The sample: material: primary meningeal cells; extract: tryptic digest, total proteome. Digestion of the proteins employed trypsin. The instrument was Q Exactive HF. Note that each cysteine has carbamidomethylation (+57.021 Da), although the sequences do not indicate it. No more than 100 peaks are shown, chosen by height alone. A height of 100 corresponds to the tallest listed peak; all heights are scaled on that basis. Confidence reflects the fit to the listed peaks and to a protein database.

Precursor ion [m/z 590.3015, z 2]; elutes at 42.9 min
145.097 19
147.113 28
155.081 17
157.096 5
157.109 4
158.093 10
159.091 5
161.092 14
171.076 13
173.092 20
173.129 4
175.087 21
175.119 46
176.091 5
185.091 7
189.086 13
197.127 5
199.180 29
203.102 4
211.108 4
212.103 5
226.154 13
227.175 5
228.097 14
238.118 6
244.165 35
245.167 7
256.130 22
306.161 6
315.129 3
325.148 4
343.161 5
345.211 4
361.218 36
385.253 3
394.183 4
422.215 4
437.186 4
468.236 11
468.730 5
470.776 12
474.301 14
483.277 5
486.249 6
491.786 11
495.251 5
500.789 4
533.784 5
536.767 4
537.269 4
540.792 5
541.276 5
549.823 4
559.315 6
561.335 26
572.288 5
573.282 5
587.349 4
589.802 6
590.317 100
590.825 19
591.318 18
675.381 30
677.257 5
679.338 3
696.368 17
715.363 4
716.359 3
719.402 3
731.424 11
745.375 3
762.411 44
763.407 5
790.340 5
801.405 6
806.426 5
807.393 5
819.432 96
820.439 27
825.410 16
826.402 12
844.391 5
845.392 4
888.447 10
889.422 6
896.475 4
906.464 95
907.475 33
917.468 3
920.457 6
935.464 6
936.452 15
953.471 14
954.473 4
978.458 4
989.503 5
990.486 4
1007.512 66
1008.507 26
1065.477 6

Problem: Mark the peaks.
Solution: 175.119 -> y1 +R | 361.218 -> y3 +SV | 474.301 -> y4 +I | 561.335 -> y5 +S | 675.381 -> y6 +N | 762.411 -> y7 +S | 819.432 -> y8 +G | 906.464 -> y9 +S | 1007.512 -> y10 +T | 173.092 -> b2 +AT | 157.109 -> y1-H2O | 158.093 -> y1-NH3 | 888.447 -> y9-H2O | 989.503 -> y10-H2O | 990.486 -> y10-NH3 | 495.251 -> y10-H2O++ | 155.081 -> b2-H2O | 256.130 -> b3-H2O | 343.161 -> b4-H2O | 145.097 -> a2 | 161.092 -> internal TS-CO | 171.076 -> internal TS-H2O | 185.091 -> internal TT-H2O | 189.086 -> internal TS | 203.102 -> internal TT | 820.439 -> y8 M+1 | 907.475 -> y9 M+1 | 1008.507 -> y10 M+1

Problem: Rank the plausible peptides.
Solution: {"ATTSGSNSISVR": "99%"}